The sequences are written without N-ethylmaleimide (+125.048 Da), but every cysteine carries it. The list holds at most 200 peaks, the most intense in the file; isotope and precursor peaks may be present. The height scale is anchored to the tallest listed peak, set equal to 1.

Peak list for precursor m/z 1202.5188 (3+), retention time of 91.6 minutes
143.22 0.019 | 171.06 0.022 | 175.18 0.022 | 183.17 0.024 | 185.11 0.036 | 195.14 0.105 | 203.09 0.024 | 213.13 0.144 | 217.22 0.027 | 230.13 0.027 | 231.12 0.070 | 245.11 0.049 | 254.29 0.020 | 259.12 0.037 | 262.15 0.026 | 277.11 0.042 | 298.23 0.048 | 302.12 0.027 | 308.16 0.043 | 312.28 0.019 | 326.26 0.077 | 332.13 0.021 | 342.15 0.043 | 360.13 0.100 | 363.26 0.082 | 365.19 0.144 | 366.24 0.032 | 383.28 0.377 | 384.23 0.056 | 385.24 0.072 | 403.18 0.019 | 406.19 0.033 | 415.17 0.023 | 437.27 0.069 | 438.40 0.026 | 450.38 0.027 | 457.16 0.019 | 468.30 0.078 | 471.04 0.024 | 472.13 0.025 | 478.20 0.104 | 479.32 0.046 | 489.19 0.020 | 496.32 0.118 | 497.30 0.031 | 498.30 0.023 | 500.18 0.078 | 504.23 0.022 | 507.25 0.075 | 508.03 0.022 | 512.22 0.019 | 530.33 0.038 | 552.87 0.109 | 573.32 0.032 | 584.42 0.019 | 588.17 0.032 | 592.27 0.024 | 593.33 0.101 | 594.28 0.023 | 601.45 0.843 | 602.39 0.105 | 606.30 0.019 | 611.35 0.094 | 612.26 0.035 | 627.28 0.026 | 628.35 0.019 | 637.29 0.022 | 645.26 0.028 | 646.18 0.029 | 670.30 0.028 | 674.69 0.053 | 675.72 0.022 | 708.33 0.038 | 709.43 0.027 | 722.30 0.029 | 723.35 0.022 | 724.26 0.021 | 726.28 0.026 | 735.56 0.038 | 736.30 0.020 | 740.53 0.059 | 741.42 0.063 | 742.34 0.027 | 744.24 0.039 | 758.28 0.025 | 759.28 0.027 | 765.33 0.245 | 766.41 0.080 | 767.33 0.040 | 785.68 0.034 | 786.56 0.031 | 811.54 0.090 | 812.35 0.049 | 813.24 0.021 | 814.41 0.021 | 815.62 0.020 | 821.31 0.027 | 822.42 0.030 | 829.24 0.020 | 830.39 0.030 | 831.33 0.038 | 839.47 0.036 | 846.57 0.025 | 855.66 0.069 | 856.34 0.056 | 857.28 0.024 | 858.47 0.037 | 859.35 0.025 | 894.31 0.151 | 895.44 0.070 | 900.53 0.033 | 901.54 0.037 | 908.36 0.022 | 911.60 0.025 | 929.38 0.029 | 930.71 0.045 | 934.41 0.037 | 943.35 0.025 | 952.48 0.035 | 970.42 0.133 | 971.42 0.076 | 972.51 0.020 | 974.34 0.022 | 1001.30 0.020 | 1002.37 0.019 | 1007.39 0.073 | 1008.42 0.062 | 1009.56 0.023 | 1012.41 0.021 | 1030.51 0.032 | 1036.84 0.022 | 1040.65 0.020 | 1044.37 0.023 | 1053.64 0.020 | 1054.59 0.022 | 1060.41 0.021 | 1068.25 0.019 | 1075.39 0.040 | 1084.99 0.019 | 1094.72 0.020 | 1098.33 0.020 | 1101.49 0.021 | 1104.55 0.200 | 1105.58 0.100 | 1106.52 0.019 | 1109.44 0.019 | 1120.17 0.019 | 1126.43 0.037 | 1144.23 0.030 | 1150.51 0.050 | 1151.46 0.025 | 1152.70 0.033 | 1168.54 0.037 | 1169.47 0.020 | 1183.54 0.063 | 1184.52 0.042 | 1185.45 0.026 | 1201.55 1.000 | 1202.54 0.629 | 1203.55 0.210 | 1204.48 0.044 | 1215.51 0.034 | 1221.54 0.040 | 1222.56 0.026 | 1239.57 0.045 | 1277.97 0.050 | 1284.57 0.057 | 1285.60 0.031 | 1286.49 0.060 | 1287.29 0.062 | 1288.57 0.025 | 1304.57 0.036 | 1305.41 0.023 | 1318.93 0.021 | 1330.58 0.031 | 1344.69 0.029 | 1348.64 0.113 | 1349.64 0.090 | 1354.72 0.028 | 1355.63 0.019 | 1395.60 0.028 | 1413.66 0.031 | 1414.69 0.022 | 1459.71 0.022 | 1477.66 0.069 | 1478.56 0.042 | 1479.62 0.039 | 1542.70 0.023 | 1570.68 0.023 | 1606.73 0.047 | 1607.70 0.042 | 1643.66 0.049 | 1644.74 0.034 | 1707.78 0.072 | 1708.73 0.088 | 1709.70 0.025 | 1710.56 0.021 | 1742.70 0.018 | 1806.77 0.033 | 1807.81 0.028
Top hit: (ac)-LGLGIDEDDPTADDTSAAVTEEM(ox)PPLEGDDDTSR
Certainty: 90%
Chemical formula: C146H229N37O67S
Calculated mass: 3604.5370 Da
Matched intensity: 42%
Bonds covered: 24 of 33
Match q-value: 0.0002
Protein match: Heat shock protein HSP 90-alpha (HSP90AA1, P07900)
Residues: 694-727
Species: Homo sapiens
Observed mass: 3604.535 Da
Fragment ions: y1 (175.18), y2 (262.15), y3 (363.26), y4 (478.20), y6 (708.33), y7 (765.33), y8 (894.31), y9 (1007.39), y10 (1104.55), y10²⁺ (552.87), y11²⁺ (601.45), y12 (1348.64), y13 (1477.66), y14 (1606.73), y15 (1707.78), y16 (1806.77), b2 (213.13), b3 (326.26), b4 (383.28), b5 (496.32), b6 (611.35), b9 (970.42), b11 (1168.54), b12 (1239.57), b15 (1570.68), y12-H2O (1330.58), b2-H2O (195.14), b4-H2O (365.19), b9-H2O (952.48), b11-H2O (1150.51), b12-H2O (1221.54), a2 (185.11), a3 (298.23), a5 (468.30), y5 or b6-H2O (593.33), b4-H2O iso1 (366.24), b4 iso1 (384.23), b5 iso1 (497.30), b6 iso1 (612.26), y7 iso1 (766.41), y8 iso1 (895.44), b9 iso1 (971.42), y10 iso1 (1105.58), b11-H2O iso1 (1151.46), b11 iso1 (1169.47), b12-H2O iso1 (1222.56), y12 iso1 (1349.64), y13 iso1 (1478.56), y14 iso1 (1607.70), y15 iso1 (1708.73), y16 iso1 (1807.81)

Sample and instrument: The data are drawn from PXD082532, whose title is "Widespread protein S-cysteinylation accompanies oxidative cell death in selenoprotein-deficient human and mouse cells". The study covers Homo sapiens and Mus musculus. Recorded for this sample: extract: in-gel tryptic digest. Peptides were produced with trypsin as the protease. MS instrument: Orbitrap Fusion Lumos | fragmentation: HCD. Fragment m/z values are accurate only to about 0.5.